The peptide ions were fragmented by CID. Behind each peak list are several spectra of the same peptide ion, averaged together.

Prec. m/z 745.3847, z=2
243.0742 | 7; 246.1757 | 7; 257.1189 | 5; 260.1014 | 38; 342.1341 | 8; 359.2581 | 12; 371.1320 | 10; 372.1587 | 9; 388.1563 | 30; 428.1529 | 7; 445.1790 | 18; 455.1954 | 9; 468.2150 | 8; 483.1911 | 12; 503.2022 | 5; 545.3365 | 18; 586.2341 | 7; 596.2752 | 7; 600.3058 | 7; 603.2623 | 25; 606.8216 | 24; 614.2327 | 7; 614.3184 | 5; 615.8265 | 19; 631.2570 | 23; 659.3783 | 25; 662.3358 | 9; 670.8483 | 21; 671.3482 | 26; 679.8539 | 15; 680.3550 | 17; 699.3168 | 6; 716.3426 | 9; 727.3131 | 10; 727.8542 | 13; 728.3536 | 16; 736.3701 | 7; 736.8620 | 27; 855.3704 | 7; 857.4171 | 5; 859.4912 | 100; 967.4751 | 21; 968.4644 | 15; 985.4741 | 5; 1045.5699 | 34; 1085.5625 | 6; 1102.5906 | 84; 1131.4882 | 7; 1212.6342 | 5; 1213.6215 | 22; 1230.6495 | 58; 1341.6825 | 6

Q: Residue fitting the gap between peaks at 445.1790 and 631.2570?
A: Spacing 186.0780 -> tryptophan (W), residue mass 186.0793.

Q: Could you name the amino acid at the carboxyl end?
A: Lysine, i.e. K.

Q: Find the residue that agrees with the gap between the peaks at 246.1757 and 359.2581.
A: Taking the difference yields 113.0824, in agreement with leucine or isoleucine (L/I), residue mass 113.0841.

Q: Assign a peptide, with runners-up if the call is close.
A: MQQGWLSNWLVK (99%)

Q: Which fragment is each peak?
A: y7 = 859.49 | y9 = 1102.59 | y10 = 1230.65 | b2 = 260.10 | y8 = 1045.57 | b3 = 388.16 | prec-NH3++ = 736.86 | y11-NH3++ = 671.35 | a5 = 603.26 | y5 = 659.38 | y10-H2O++ = 606.82 | b5 = 631.26 | y10-NH3 = 1213.62 | y11-H2O++ = 670.85 | y10++ = 615.83 | y4 = 545.34 | b4 = 445.18 | y11++ isotope = 680.36 | y11++ = 679.85 | y3 = 359.26 | b3-NH3 = 371.13 | b6-NH3 = 727.31 | int(QGW) = 372.16 | y2 = 246.18 | prec-H2O++ = 736.37 | b2-NH3 = 243.07 | b5-NH3 = 614.23 | b4-NH3 = 428.15 | b9 = 1131.49 | y9-NH3 = 1085.56 | y11-NH3 = 1341.68 | int(QQ) = 257.12 | y10-H2O = 1212.63

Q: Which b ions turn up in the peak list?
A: b2, b3, b4, b5 and b9.

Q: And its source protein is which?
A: NAD(P)H-quinone oxidoreductase subunit J, chloroplastic (ndhJ, P19124), residues 1 to 12.

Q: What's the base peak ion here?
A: Ion: y7. m/z: 859.4912. Corresponds to the last 7 residues (LSNWLVK), charge 1+.

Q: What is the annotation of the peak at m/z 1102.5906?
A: The identity of the m/z 1102.5906 peak is y9: the last 9 residues (GWLSNWLVK), charge 1+.